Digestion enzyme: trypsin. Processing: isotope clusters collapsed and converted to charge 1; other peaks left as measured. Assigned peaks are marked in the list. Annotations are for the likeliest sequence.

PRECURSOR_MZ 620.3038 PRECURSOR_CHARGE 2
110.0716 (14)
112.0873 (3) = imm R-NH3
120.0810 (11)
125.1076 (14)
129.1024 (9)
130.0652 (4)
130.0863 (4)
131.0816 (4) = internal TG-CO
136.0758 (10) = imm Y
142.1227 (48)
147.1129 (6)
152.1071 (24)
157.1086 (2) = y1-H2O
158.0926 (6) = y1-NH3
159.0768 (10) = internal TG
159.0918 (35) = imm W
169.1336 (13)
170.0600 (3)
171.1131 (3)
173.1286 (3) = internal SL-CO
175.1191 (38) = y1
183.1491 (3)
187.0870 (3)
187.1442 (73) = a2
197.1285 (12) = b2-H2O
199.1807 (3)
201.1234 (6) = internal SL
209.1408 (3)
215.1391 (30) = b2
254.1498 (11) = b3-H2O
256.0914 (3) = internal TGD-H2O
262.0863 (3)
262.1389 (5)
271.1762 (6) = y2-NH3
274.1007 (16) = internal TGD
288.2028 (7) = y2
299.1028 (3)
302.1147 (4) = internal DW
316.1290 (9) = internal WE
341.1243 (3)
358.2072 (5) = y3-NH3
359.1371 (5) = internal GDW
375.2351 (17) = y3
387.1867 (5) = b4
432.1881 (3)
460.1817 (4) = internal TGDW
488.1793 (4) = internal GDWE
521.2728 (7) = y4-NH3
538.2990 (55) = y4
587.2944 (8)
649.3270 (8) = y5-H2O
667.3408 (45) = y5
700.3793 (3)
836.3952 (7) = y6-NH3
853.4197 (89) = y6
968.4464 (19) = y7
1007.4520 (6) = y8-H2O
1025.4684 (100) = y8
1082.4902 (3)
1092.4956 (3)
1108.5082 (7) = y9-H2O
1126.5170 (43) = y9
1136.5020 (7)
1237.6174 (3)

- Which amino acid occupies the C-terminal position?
  R = arginine.

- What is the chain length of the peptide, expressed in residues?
  The peptide has 10 residues.

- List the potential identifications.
  - LTGDWEYSLR (99%)